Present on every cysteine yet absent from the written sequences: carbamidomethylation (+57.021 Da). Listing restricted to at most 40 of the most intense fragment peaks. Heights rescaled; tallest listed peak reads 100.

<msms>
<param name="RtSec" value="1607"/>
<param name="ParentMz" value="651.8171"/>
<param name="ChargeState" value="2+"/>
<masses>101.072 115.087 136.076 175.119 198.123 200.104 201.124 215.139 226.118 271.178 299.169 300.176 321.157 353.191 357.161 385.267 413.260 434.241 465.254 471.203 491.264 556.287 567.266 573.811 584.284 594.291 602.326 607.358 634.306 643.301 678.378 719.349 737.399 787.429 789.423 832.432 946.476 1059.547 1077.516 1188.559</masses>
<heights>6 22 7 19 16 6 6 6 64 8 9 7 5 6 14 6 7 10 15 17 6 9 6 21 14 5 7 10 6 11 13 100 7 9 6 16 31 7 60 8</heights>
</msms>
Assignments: 101.072 = imm Q; 175.119 = y1; 198.123 = a2; 226.118 = b2; 357.161 = b3; 471.203 = b4; 556.287 = a5; 567.266 = b5-NH3; 584.284 = b5; 594.291 = y10-H2O++; 643.301 = precursor-NH3++; 719.349 = y6; 832.432 = y7; 946.476 = y8; 1077.516 = y9; 1188.559 = y10-NH3
Possible identities:
#1 PQMNLPMTQSR (near certain, 99%)
Mods: none; Molecular formula: C53H91N17O17S2; Observed mass: 1301.620 Da

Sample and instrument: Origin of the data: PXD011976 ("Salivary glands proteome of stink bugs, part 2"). Species: Nezara viridula. Salivary glands from four mature females dissected, crushed and sonicated in extraction buffer; reduced, alkylated, cleaned up with a 2D Clean-Up Kit, digested in solution with trypsin; LC-MS/MS on Q Exactive Plus, positive ion mode. Cleaved with trypsin. Spectra were acquired on Q Exactive Plus.